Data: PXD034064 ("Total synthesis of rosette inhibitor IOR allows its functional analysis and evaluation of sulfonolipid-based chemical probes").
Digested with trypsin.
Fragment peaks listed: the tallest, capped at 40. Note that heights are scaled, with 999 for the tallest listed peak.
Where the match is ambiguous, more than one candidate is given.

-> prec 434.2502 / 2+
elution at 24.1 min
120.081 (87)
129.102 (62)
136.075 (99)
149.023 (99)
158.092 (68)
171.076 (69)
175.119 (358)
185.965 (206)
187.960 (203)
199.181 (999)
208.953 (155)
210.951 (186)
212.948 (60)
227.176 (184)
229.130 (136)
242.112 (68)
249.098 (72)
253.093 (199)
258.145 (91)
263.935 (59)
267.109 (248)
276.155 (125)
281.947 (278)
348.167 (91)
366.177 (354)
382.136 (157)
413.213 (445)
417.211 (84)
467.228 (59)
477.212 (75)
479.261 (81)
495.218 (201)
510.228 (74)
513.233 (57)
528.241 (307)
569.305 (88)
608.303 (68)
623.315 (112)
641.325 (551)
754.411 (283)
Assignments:
276.155,y(2) +EK
413.213,y(3) +H
528.241,y(4) +D
641.325,y(5) +I
754.411,y(6) +L
227.176,b(2) +LL
129.102,y(1)-H2O
258.145,y(2)-H2O
510.228,y(4)-H2O
623.315,y(5)-H2O
199.181,a(2)
249.098,int HE-H2O
253.093,int DH
267.109,int HE
366.177,int IDH
382.136,int DHE
479.261,int LIDH
495.218,int IDHE
Shortlist:
#1 LLIDHEK: high, 98%
PTMs: none
Formula: C39H66N10O12
Calculated monoisotopic mass: 866.4862 Da
Matched intensity: 63%
Bond coverage: 5 of 6
Organism: Salpingoeca rosetta
Stretches of unproven order: E6-K7